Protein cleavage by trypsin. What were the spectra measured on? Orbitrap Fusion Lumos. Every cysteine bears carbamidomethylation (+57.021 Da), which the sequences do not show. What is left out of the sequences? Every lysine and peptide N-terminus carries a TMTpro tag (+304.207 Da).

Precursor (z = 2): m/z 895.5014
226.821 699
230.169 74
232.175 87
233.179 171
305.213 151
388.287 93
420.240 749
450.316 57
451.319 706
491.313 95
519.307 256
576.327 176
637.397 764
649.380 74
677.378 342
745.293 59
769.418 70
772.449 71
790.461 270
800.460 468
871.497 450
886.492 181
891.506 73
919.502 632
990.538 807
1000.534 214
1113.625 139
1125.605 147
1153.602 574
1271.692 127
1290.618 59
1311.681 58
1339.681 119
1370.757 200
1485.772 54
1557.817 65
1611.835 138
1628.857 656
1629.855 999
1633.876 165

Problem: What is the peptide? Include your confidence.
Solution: DVGTLEAYWK
Match probability: 99%

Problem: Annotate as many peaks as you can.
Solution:
990.538 → b7
637.397 → y2
420.240 → b1
451.319 → y1
919.502 → b6
1153.602 → b8
800.460 → y3
871.497 → y4
677.378 → b4
790.461 → b5
519.307 → b2
1000.534 → y5
1370.757 → y9
886.492 → precursor-H2O++
576.327 → b3
305.213 → tag ion
1125.605 → a8
1113.625 → y6
1271.692 → y8
1339.681 → b9
491.313 → a2
649.380 → a4
891.506 → a6
772.449 → b5-H2O
1311.681 → a9

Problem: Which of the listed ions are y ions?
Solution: y1, y2, y3, y4, y5, y6, y8 and y9.

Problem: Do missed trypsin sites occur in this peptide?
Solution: Count: 0.

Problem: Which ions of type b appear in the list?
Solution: b1, b2, b3, b4, b5, b6, b7, b8 and b9.